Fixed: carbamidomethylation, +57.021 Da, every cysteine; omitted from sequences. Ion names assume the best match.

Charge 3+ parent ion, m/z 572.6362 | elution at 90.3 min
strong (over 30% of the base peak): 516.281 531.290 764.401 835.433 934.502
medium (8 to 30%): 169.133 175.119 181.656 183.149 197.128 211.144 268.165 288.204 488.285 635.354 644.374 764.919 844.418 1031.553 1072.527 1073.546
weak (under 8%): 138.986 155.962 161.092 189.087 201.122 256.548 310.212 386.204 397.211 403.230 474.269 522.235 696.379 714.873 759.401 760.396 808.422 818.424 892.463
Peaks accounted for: 531.290 y5, 1072.527 b10, 175.119 y1, 844.418 b8, 644.374 y6, 161.092 a2, 474.269 y4, 759.401 y7, 714.873 y13++, 189.087 b2, 403.230 y3, 386.204 y3-NH3
Best candidate: TSVDRLDGLDLGALDR [high, 99%]
Mods: none; Calculated monoisotopic mass: 1714.8850 Da; Precursor mass error: +1.0 ppm; Matched intensity: 18%; Backbone bonds with an ion: 9 of 15; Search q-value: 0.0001; Protein's organism: Mycobacterium tuberculosis; Neutral mass: 1714.887 Da
Looks chimeric with: LPVAEFAELR [z=2] - 211.144 b2, 288.204 y2, 310.212 b3, 488.285 y4, 635.354 y5, 835.433 y7, 934.502 y8, 1031.553 y9

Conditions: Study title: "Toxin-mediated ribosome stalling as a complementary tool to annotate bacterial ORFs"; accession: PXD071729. The sample analysed here came from Mycobacterium tuberculosis H37Rv. Proteins were subjected to digestion with trypsin. Instrument | Orbitrap Eclipse.